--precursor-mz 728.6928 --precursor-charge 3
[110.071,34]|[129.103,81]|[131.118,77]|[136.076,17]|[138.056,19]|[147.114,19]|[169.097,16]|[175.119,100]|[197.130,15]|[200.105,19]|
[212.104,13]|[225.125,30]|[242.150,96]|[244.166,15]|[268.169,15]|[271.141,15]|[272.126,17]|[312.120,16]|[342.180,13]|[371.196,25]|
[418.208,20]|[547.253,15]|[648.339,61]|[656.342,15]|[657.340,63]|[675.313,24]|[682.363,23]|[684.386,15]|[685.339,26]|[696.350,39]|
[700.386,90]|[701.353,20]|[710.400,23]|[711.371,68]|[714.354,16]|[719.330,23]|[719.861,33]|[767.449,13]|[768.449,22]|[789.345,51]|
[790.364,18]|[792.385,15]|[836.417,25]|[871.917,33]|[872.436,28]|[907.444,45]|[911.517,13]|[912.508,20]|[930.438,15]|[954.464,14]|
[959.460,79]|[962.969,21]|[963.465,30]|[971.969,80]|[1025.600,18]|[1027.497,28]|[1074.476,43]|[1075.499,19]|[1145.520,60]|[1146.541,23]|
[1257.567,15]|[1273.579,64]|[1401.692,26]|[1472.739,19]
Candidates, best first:
1. LQEAAAQAKQAN(deam)GLNQENER (secure)
Formula: C88H146N30O35
Matched intensity: 48%
Protein match: Laminin subunit alpha-3 (LAMA3, Q16787)
Location: 2042-2061
Species: Homo sapiens
Measured neutral mass: 2183.057 Da
Matched peaks:
ion	m/z
y1	175.119
y3	418.208
y4	547.253
y5	675.313
y6	789.345
y8	959.460
y9	1074.476
y10	1145.520
y11	1273.579
y12	1401.692
y12(2+)	701.353
y15(2+)	836.417
y16(2+)	871.917
y17(2+)	907.444
y18(2+)	971.969
b2	242.150
b3	371.196
y14-NH3(2+)	792.385
y18-H2O(2+)	962.969
y18-NH3(2+)	963.465
y19-NH3(2+)	1027.497
b2-NH3	225.125
int(AQ)	200.105
int(AAQ)	271.141
int(EAA)	272.126
int(AAAQ)	342.180

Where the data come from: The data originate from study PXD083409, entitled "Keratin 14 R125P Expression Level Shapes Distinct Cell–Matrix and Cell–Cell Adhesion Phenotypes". Organism(s): Homo sapiens. Protease: trypsin. The instrument in this experiment was Q Exactive HF.